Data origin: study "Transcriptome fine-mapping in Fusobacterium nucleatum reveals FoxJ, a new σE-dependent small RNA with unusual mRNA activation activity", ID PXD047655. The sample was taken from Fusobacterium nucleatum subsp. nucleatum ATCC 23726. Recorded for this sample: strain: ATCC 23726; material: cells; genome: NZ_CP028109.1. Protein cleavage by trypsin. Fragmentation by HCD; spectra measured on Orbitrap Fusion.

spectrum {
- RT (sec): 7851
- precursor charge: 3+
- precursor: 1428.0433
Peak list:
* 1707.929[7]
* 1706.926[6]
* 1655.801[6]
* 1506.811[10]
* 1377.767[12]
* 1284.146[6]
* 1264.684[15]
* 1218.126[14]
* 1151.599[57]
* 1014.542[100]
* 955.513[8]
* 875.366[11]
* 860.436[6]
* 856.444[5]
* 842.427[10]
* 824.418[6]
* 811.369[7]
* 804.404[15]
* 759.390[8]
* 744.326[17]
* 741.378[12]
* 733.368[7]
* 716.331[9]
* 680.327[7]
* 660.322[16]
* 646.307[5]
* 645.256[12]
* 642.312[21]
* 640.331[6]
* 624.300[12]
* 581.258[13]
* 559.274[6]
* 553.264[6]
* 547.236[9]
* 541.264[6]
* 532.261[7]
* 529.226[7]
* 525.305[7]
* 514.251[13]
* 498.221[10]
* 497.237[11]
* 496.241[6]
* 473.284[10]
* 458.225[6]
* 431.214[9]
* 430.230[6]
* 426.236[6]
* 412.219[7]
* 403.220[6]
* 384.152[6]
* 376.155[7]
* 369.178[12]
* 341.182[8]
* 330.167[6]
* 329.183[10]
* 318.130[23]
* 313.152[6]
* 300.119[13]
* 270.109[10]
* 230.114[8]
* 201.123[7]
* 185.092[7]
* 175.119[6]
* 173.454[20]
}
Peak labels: y1 +R (175.12) | y4 +QGL (473.28) | y6 +ME (733.37) | y7 +A (804.40) | y9 +PI (1014.54) | y10 +H (1151.60) | y11 +I (1264.68) | y12 +L (1377.77) | y13 +E (1506.81) | y15 +TV (1706.93) | y22^2 (1218.13) | b3 +TTD (318.13) | b4 +I (431.21) | b5 +T (532.26) | b7 +GA (660.32) | b8 +V (759.39) | b9 +T (860.44) | b2-18 (185.09) | b3-18 (300.12) | b5-18 (514.25) | b7-18 (642.31) | b8-18 (741.38) | b9-18 (842.43) | b10-18 (955.51) | a4 (403.22) | int. VT (201.12) | int. TGA (230.11) | int. PDG (270.11) | int. NIT (329.18) | int. TDI (330.17) | int. PDGV (369.18) | int. PGDN (384.15) | int. PGDNI (497.24) | int. PDGVE (498.22) | y15 M+1 (1707.93)
Candidate: TTDITGAVTLPDGVEMVM[Oxidation]PGDNITMTVELIHPIAMEQGLR [45%]; alternatively TTDITGAVTLPDGVEM[Oxidation]VMPGDNITMTVELIHPIAMEQGLR [40%]
The site of the modification is ambiguous.
Protein match: Elongation factor Tu (tuf, Q8R603)
Protein's organism: Fusobacterium nucleatum
Neutral mass: 4281.108 Da